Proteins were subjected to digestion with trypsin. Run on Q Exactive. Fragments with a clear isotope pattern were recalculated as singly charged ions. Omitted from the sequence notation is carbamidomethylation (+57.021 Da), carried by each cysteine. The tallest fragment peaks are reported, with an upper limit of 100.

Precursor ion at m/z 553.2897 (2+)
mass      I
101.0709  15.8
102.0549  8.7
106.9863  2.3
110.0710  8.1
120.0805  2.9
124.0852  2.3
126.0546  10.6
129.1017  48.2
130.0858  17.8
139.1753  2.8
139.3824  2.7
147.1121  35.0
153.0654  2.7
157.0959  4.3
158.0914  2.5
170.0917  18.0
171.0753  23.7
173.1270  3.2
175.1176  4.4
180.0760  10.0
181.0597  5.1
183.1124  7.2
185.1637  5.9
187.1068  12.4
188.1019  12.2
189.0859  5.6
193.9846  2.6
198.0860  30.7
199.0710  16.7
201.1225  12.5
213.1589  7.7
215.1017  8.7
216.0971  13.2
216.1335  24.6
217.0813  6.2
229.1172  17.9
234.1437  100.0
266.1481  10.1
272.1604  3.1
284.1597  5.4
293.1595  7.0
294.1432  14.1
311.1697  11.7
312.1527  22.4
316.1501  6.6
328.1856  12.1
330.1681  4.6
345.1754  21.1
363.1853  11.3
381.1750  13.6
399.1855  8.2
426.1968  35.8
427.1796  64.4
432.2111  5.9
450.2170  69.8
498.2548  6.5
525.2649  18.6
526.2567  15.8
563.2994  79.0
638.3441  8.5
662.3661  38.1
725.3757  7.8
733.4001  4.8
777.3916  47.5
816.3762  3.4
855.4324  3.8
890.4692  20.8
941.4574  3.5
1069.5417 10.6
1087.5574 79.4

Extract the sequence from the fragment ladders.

Given a precursor m/z of 553.2897 and a charge of 2+, the neutral mass equals 1104.565 Da.

Beginning at water plus a proton (19.018), read the y ions from the C-terminus:
y1 147.1121: +128.0943 = K
y2 234.1437: +87.0316 = S
y3 363.1853: +129.0416 = E
y4 450.2170: +87.0317 = S
y5 563.2994: +113.0824 = L/I
y6 662.3661: +99.0667 = V
y7 777.3916: +115.0255 = D
y8 890.4692: +113.0776 = L/I
Last y ion to MH+: 215.10 = maybe N + T, or Q + S; order not shown

The steps fix [gap 215.10]LDVLSESK, where a mass stands for residues that they leave open. Any L could be I.

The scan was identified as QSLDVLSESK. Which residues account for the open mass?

215.10 = QS (calculated 215.091)
Whole peptide: calculated 1104.566 Da, measured 1104.565.

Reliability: firm, 99%
Fragment annotation:
147.11	y_1
234.14	y_2
363.19	y_3
450.22	y_4
563.30	y_5
662.37	y_6
777.39	y_7
890.47	y_8
216.10	b_2
129.10	y_1-H2O
130.09	y_1-NH3
216.13	y_2-H2O
345.18	y_3-H2O
432.21	y_4-H2O
198.09	b_2-H2O
199.07	b_2-NH3
311.17	b_3-H2O
312.15	b_3-NH3
426.20	b_4-H2O
427.18	b_4-NH3
525.26	b_5-H2O
638.34	b_6-H2O
725.38	b_7-H2O
941.46	b_9-H2O
101.07	a_1
188.10	a_2
173.13	int(SL-CO)
183.11	int(SL-H2O)
185.16	int(VL-CO)
187.11	int(DV-CO)
189.09	int(SE-CO)
201.12	int(SL)
213.16	int(VL)
215.10	int(DV)
217.08	int(SE)
229.12	int(LD)
316.15	int(SLD)
328.19	int(LDV)
102.05	immonium E